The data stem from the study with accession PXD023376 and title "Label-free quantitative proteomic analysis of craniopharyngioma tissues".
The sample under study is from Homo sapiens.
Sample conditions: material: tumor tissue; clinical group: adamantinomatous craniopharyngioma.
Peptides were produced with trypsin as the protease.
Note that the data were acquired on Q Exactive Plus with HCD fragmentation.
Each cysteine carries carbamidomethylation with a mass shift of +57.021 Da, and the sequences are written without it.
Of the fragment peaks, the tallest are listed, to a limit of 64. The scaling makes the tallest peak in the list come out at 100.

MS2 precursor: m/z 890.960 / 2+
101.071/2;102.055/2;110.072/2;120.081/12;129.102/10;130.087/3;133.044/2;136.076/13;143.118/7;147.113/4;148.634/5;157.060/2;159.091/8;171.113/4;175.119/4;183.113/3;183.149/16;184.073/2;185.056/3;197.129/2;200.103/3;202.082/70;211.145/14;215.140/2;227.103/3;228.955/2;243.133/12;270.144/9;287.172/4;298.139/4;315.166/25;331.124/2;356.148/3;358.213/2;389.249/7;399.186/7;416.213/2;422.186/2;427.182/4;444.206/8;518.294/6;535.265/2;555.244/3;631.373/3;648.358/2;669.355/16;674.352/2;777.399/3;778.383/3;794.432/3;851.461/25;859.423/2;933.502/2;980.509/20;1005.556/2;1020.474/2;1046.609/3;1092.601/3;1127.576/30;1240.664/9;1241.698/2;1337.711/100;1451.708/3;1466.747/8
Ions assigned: 102.06 = imm E, 120.08 = imm F, 136.08 = imm Y, 175.12 = y1, 183.15 = internal PL-CO, 184.07 = b2-H2O, 185.06 = b2-NH3, 197.13 = internal TL-H2O, 202.08 = b2, 211.15 = internal PL, 215.14 = internal TL, 227.10 = internal EP, 243.13 = internal LE, 287.17 = a3, 298.14 = b3-NH3, 315.17 = b3, 358.21 = internal PLF, 389.25 = y3, 416.21 = a4, 427.18 = b4-NH3, 444.21 = b4, 518.29 = y4, 631.37 = y5, 669.36 = y11++, 794.43 = y6, 851.46 = y7, 980.51 = y8, 1127.58 = y9, 1240.66 = y10, 1337.71 = y11, 1466.75 = y12
Proposed peptide: SNLEPLFEGYIETLR
Confidence in the match: 99%
PTMs: none
Theoretical neutral mass: 1779.9043 Da
Bond coverage: 12 of 14
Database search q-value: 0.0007
Precursor neutral mass: 1779.905 Da
Peptide ends: one end was not made by the enzyme